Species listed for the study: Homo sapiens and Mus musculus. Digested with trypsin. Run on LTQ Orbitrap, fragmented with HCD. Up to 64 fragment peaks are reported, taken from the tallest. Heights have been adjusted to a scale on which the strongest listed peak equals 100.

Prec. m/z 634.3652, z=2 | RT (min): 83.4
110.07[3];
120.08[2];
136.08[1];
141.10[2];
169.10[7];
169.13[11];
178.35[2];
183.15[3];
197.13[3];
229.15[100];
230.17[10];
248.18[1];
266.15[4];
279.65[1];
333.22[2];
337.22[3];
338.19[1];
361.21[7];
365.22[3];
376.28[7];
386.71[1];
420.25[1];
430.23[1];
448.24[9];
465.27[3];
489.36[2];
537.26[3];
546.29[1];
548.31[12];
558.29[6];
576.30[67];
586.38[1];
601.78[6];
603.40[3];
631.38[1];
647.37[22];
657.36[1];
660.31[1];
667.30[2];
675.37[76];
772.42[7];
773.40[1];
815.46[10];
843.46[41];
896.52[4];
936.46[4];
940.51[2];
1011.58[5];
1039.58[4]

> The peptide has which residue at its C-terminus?
It is leucine or isoleucine (L/I).

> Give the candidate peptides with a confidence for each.
[+229.1629]-MSQVPAPVPL, 99%

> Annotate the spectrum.
- y2, 229.15
- b1, 361.21
- b2, 448.24
- b3, 576.30
- b4, 675.37
- b5, 772.42
- b6, 843.46
- b7, 940.51
- b8, 1039.58
- b2-H2O, 430.23
- b3-H2O, 558.29
- b4-H2O, 657.36
- a1, 333.22
- a2, 420.25
- a3, 548.31
- a4, 647.37
- a6, 815.46
- a8, 1011.58
- internal PA-CO, 141.10
- internal PA, 169.10
- internal VP-CO, 169.13
- internal VP, 197.13
- internal PAP, 266.15
- internal VPAP, 365.22
- whole tag, 230.17